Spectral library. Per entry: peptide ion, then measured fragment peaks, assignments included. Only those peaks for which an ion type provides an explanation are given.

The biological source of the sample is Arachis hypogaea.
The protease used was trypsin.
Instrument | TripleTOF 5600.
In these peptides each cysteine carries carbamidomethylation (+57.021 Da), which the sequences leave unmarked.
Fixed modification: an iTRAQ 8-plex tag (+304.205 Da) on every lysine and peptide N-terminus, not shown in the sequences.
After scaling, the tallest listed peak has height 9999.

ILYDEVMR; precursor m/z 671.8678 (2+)
158.090;2273 <y1-NH3>
175.118;6521 <y1>
289.133;2800 <y2-NH3>
305.212;3781 <intact tag>
306.160;1768 <y2>
405.228;2733 <y3>
408.142;1830 <int(YDE)>
418.293;9737 <b1>
531.390;1632 <b2>
534.266;8448 <y4>
809.483;3953 <b4>
812.366;5111 <y6>
925.440;9999 <y7>
938.509;2729 <b5>
Probability: 99%

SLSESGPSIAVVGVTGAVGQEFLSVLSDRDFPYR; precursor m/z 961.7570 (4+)
157.095;1171 <int(VG)>
175.118;2448 <y1>
230.114;1521 <int(TGA)>
392.242;2027 <b1>
418.210;1316 <y3-NH3>
435.230;1650 <y3>
505.319;2234 <b2>
582.302;9999 <y4>
592.366;1385 <b3>
697.321;878 <y5>
721.396;3396 <b4>
808.422;3684 <b5>
847.450;1231 <b6-H2O>
853.431;1625 <y6>
865.449;7309 <b6>
964.974;2568 <y16^2+>
1031.518;2348 <b8-H2O>
1049.538;1233 <b8>
1078.526;1479 <y19^2+>
1144.603;4954 <b9-H2O>
1162.631;1088 <b9>
1178.606;1251 <y21^2+>
1233.651;7314 <b10>
1256.657;2455 <y23^2+>
1332.725;1131 <b11>
1337.661;1339 <y11-NH3>
2028.037;1670 <y17>
2257.113;6469 <y20>
2413.222;9999 <y22>
Probability: 99%

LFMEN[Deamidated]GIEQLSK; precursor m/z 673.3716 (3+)
305.212;2851 <intact tag>
418.295;8007 <b1>
451.310;3794 <y1>
537.362;1243 <a2>
538.348;9999 <y2>
565.363;7773 <b2>
651.429;1482 <y3>
696.396;2313 <b3>
825.440;2143 <b4>
940.477;1110 <b5>
997.511;5073 <b6>
1110.600;1511 <b7>
1239.625;829 <b8>
Probability: 99%

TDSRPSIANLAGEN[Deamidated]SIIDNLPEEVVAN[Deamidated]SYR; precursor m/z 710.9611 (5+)
136.076;5159 <Imm-Y>
175.118;2618 <y1>
230.078;1379 <int(DN)>
259.092;2622 <int(EE)>
425.214;5055 <y3>
521.282;1462 <b2>
522.289;1501 <b7-H2O^2+>
540.239;4456 <y4>
611.270;2622 <y5>
680.381;4776 <b10^2+>
809.422;3073 <y7>
866.456;1300 <b14^2+>
1132.633;2386 <b8>
1164.545;2841 <y10>
1246.664;9999 <b9>
1430.801;5538 <b11>
1487.806;3770 <b12>
1732.873;1249 <y15>
1800.918;3071 <b15-H2O>
1818.901;1988 <b15>
1931.991;1959 <b16>
Probability: 85%

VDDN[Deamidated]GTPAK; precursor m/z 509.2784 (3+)
376.288;1394 <a1>
404.286;5568 <b1>
451.317;9999 <y1>
519.308;3085 <b2>
522.362;5333 <y2>
619.402;4748 <y3>
634.325;3303 <b3>
749.367;3439 <b4>
778.393;1723 <a5>
806.388;2444 <b5>
907.417;1079 <b6>
Probability: 99%